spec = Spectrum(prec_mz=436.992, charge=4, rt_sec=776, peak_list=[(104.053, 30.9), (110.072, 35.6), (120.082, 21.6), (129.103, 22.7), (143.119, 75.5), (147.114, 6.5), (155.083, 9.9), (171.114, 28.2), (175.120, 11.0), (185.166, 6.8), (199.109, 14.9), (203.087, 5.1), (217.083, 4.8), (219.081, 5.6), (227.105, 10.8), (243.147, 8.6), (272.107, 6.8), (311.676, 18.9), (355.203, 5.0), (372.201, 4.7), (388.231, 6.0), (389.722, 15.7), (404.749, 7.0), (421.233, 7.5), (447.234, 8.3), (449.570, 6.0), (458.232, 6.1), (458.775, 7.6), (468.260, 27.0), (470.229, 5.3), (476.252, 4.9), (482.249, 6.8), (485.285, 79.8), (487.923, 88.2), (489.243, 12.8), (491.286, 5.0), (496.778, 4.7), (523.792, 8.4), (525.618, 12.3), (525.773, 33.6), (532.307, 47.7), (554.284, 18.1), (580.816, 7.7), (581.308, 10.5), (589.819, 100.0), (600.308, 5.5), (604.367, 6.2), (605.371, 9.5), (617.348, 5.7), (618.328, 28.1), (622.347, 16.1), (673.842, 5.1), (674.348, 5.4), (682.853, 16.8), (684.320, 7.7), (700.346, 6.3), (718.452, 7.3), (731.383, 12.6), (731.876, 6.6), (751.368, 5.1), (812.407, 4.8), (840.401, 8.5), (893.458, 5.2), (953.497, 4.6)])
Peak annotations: y1 +R (175.120); y3 +VN (388.231); y4 +P (485.285); y4^2 (243.147); y5 +H (622.347); y5^2 (311.676); y7^2 +GV (389.722); y8 +D (893.458); y8^2 (447.234); y10^2 +DV (554.284); y11^2 +K (618.328); y12^2 +E (682.853); y13^2 +P (731.383); y13^3 (487.923); y14^3 +L (525.618); b2 +AV (171.114); y4-NH3 (468.260); y12-H2O^2 (673.842); y12-NH3^2 (674.348); a2 (143.119); PE-CO internal (199.109); PE internal (227.105); PEKD internal (470.229); PEKDVD internal (684.320); imm(H) (110.072)
Possible identities:
* AVLPEKDVDGVHPVNR (prob. 0.99)
PTMs: none; Elemental formula: C76H125N23O24; Theoretical neutral mass: 1743.9268 Da; Bond coverage: 11 of 15; Taxon: Acididesulfobacillus acetoxydans; Specificity: one end was not made by the enzyme; Residues the ladder does not order: A1-V2, D7-V8, G10-V11, V14-N15

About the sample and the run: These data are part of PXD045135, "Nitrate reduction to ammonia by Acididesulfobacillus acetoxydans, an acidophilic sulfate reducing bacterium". Sample: Acididesulfobacillus acetoxydans. Conditions of this sample: strain: DSM 29876; material: cells; medium: anoxic basal medium with glycerol and yeast extract; time: mid-exponential phase; treatment: sulfate as electron acceptor (20 mM sulfate). For digestion, trypsin was used. Spectra were acquired by HCD fragmentation; the instrument was Orbitrap Exploris 480.